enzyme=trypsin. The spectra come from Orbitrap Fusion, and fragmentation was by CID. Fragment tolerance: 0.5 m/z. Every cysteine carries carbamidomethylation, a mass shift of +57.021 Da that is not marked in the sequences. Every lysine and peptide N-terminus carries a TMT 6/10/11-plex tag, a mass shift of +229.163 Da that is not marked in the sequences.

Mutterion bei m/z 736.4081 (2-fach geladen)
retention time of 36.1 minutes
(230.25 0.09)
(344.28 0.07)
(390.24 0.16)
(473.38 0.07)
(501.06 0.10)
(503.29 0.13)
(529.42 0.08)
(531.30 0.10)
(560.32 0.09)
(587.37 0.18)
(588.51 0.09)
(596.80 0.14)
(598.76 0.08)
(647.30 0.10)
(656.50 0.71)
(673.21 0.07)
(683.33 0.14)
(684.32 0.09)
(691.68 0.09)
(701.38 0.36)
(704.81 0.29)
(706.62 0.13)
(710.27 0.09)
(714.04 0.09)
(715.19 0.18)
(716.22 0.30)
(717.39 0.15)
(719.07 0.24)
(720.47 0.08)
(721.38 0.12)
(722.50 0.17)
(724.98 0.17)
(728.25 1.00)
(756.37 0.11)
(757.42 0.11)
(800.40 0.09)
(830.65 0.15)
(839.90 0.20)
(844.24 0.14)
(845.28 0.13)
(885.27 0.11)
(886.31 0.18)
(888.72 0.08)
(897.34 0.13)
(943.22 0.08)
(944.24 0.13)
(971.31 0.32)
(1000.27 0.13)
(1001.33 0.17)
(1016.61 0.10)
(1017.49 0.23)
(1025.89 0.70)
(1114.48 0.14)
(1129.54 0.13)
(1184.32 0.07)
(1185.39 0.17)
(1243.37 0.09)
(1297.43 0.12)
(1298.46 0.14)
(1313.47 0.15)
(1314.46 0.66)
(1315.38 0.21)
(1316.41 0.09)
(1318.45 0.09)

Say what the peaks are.
y5: 529.42
y7: 756.37
b1: 344.28
b3: 587.37
b4: 716.22
b5: 844.24
b9: 1184.32
prec-NH3²⁺: 728.25
b3 M+1: 588.51
b4 M+1: 717.39

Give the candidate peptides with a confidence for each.
NNEEQVGLAIR 0.99

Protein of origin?
Aldo-keto reductase family 1 member C1 (AKR1C1, Q04828), residues 56 to 66 (other genes whose proteins hold it: 3).